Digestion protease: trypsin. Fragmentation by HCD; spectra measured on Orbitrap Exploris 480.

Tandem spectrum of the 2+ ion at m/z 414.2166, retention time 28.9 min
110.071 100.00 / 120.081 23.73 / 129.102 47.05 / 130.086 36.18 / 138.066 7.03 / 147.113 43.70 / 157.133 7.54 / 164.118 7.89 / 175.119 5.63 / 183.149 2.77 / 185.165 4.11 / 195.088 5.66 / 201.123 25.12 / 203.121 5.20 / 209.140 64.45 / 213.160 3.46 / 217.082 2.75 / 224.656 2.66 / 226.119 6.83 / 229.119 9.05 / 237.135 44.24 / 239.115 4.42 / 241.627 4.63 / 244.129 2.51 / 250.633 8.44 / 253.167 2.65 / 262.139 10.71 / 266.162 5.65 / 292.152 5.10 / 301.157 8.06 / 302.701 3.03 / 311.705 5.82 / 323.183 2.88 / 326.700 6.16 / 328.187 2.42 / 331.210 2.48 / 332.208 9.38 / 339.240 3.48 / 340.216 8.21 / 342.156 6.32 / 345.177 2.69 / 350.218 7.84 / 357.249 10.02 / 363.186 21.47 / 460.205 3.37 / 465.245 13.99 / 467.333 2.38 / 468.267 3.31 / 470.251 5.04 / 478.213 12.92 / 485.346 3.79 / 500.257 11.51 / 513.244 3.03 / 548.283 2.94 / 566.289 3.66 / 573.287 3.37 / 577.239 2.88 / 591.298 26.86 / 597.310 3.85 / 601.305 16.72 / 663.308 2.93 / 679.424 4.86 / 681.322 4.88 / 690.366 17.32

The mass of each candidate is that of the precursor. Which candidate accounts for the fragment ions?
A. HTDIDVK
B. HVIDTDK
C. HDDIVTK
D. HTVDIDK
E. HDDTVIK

HVIDTDK, listed as B.

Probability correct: 0.99
Identified fragments: 110.071 -> imm H; 129.102 -> y1-H2O; 130.086 -> y1-NH3; 147.113 -> y1; 185.165 -> int(VI-CO); 201.123 -> int(ID-CO); 209.140 -> a2; 213.160 -> int(VI); 217.082 -> int(DT); 229.119 -> int(ID); 237.135 -> b2; 244.129 -> y2-H2O; 262.139 -> y2; 328.187 -> int(VID); 332.208 -> b3-H2O; 345.177 -> y3-H2O; 350.218 -> b3; 363.186 -> y3; 460.205 -> y4-H2O; 465.245 -> b4; 478.213 -> y4; 548.283 -> b5-H2O; 566.289 -> b5; 573.287 -> y5-H2O; 591.298 -> y5; 663.308 -> b6-H2O; 681.322 -> b6; 690.366 -> y6
Probable second peptide in the scan: FGHKPIK, 2+, precursor 413.75. Ions: 342.156 -> b3; 357.249 -> y3; 470.251 -> b4; 485.346 -> y4; 679.424 -> y6